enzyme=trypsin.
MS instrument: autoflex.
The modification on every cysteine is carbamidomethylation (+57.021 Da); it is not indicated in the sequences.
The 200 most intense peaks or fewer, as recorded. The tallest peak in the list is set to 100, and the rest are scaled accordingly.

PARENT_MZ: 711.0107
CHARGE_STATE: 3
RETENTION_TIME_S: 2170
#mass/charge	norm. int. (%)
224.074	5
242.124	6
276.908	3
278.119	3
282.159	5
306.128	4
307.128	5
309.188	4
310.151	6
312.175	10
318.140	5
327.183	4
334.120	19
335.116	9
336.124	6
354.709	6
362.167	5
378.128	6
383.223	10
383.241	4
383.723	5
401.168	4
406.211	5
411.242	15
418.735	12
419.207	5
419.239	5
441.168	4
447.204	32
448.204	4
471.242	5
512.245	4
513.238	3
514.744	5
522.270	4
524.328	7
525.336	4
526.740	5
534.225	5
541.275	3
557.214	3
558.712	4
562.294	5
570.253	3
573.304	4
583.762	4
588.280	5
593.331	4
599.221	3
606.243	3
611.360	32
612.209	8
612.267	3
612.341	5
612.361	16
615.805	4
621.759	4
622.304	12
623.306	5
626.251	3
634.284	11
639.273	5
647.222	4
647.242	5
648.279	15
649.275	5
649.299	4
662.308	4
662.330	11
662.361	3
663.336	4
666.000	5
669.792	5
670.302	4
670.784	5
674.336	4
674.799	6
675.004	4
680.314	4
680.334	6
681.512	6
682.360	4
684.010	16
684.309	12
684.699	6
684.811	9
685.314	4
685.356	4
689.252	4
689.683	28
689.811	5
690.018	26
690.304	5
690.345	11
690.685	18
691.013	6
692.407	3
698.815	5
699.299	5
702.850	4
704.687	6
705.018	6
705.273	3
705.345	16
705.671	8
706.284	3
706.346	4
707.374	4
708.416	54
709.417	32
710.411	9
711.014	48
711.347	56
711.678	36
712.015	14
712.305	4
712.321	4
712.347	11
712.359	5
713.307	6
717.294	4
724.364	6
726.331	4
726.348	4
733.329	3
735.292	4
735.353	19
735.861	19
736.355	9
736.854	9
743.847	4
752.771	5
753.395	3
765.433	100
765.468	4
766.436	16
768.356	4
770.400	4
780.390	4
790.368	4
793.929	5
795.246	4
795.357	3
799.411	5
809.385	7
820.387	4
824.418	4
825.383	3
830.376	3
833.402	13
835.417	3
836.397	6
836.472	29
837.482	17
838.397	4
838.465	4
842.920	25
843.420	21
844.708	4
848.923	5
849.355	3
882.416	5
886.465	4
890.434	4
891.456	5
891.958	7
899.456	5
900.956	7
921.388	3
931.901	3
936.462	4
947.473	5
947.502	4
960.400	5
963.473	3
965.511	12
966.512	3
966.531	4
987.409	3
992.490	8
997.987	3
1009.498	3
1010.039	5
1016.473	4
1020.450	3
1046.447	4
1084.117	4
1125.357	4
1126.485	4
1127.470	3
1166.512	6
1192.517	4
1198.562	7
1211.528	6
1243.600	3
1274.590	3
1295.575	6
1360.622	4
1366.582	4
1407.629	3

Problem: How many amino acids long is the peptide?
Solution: Residue count: 18.

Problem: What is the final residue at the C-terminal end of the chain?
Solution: R (arginine).

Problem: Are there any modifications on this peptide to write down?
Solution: Yes (oxidation on M1).

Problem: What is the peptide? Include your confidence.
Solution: M[+15.9949]WISKPEYDEAGPSIVHR (fairly confident) / MW[+15.9949]ISKPEYDEAGPSIVHR (doubtful)
These differ only in where the modification sits.

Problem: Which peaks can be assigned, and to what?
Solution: 306.13 -> a2, 312.18 -> y2, 334.12 -> b2, 354.71 -> y6^2+, 383.22 -> y7^2+, 383.72 -> y7^2+ isotope, 411.24 -> y3, 418.74 -> y8^2+, 419.21 -> a3, 419.24 -> y8^2+ isotope, 447.20 -> b3, 448.20 -> b3 isotope, 524.33 -> y4, 525.34 -> y4 isotope, 583.76 -> b9^2+, 611.36 -> y5, 622.30 -> y11^2+, 639.27 -> b10-18^2+, 648.28 -> b10^2+, 662.33 -> b5, 663.34 -> b5 isotope, 674.80 -> b11-18^2+, 705.27 -> PEYDEA internal, 705.35 -> p-17^3+, 708.42 -> y6, 709.42 -> y6 isotope, 711.01 -> p^3+, 711.35 -> p^3+ isotope, 711.68 -> p^3+ 2nd isotope, 712.02 -> p^3+ 3rd isotope, 726.35 -> y13-18^2+, 735.35 -> y13^2+, 735.86 -> y13^2+ isotope, 765.43 -> y7, 766.44 -> y7 isotope, 795.36 -> b14-18^2+, 799.41 -> y14^2+, 836.47 -> y8, 837.48 -> y8 isotope, 842.92 -> y15^2+, 843.42 -> y15^2+ isotope, 899.46 -> y16^2+, 947.50 -> y9-18, 965.51 -> y9, 966.51 -> y9 isotope, 992.49 -> y17^2+, 1166.51 -> b9, 1243.60 -> y11, 1295.58 -> b10, 1366.58 -> b11

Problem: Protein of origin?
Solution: Actin, gamma-enteric smooth muscle (ACTG2, P63267), residues 356 to 373.

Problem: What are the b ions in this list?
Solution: b2, b3, b5, b9, b10 and b11.

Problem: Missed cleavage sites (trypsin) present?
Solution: Zero missed sites.

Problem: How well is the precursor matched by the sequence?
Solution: The expected m/z is 711.0141, making the error -4.8 ppm.